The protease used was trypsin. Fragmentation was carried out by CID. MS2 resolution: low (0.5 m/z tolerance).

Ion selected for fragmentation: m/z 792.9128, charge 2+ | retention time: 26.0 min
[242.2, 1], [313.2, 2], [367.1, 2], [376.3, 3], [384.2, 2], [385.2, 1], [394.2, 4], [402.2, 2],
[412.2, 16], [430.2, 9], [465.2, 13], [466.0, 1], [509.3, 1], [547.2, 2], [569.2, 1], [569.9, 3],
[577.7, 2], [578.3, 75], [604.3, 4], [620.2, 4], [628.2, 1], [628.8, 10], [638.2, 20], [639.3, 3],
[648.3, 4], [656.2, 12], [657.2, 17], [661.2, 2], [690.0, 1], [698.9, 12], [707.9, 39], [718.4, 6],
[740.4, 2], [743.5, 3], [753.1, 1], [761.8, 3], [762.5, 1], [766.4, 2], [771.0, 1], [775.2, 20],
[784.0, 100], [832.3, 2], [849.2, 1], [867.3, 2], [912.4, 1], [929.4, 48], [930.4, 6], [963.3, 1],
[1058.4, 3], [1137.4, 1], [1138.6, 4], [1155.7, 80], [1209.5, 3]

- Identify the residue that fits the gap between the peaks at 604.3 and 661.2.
  The residue matching the gap of 56.9 is glycine (G), residue mass 57.0.

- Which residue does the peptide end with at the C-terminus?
  K = lysine.

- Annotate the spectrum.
  y1 +K[TMT6plex] (376.3); y3 +GN (547.2); y4 +G (604.3); y5 +G (661.2); y6 +G (718.4); y8 +PN (929.4); y8 2+ (465.2); y9 +E (1058.4); y10 +P (1155.7); y10 2+ (578.3); y11 2+ +T (628.8); y12 2+ +G (657.2); y13 2+ +T (707.9); y14 2+ +A (743.5); b5 (430.2); b7 +PE (656.2); b9 +PN (867.3); b14 (1209.5); y10-NH3 (1138.6); y12-H2O 2+ (648.3); y13-H2O 2+ (698.9); b5-H2O (412.2); b7-H2O (638.2); precursor-H2O 2+ (784.0); b7-H2O isotope (639.3); y8 isotope (930.4)

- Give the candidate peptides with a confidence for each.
  VATGTPEPNGGGGNK[TMT6plex] (very strong, 99%)

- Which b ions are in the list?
  b5, b7, b9 and b14.

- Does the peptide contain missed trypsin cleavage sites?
  It has none.

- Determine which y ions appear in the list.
  y1, y3, y4, y5, y6, y8, y9, y10, y11, y12, y13 and y14.

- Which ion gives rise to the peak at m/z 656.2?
  The identity of the m/z 656.2 peak is b7: the first 7 residues (VATGTPE), charge 1+.